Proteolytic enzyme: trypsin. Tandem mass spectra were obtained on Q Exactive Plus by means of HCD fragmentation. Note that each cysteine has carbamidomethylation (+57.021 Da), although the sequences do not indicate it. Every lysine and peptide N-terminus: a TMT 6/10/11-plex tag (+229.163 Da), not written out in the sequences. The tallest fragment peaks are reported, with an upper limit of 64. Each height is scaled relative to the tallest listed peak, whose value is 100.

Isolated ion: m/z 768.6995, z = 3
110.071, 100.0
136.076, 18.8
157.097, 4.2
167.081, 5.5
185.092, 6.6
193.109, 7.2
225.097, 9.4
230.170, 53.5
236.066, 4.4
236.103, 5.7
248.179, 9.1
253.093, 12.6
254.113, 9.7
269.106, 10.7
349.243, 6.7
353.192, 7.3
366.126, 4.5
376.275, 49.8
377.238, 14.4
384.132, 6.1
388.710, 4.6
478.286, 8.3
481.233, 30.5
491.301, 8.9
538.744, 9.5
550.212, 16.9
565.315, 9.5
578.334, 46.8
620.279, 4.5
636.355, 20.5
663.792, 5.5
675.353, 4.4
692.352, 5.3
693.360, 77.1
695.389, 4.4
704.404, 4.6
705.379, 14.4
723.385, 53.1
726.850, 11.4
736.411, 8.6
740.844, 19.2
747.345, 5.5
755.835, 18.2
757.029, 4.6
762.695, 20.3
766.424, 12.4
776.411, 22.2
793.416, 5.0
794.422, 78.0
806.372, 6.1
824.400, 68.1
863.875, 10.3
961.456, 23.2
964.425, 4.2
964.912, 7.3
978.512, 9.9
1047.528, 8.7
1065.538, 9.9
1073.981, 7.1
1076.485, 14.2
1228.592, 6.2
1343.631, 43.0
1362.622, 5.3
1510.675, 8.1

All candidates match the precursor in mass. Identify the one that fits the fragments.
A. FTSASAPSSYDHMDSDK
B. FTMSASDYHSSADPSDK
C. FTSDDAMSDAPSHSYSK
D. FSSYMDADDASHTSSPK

Pick A, FTSASAPSSYDHMDSDK.

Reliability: 99%
Explained peaks:
110.071,imm H
794.422,b_6
693.360,y_4
824.400,y_5
230.170,cleaved tag
723.385,b_5
376.275,y_1
578.334,y_3
1343.631,b_11
481.233,y_6(2+)
961.456,y_6
776.411,b_6-18
636.355,b_4
762.695,prec-18(3+)
740.844,b_12(2+)
136.076,imm Y
755.835,y_11(2+)
550.212,int PSSYD
705.379,b_5-18
377.238,b_1
1076.485,y_7
253.093,int DH
766.424,a_6
269.106,int HM
863.875,b_14(2+)
978.512,b_8
1065.538,b_9
538.744,y_7(2+)
565.315,b_3
225.097,int DH-28
491.301,y_2
1047.528,b_9-18
478.286,b_2
1510.675,y_11
964.912,b_16(2+)
349.243,a_1
185.092,int PS
1228.592,b_10
806.372,b_13(2+)
384.132,int DHM
167.081,int PS-18
663.792,y_9(2+)
620.279,y_8(2+)
366.126,int SYD
675.353,y_4-18
695.389,a_5
964.425,y_16(2+)
157.097,int PS-28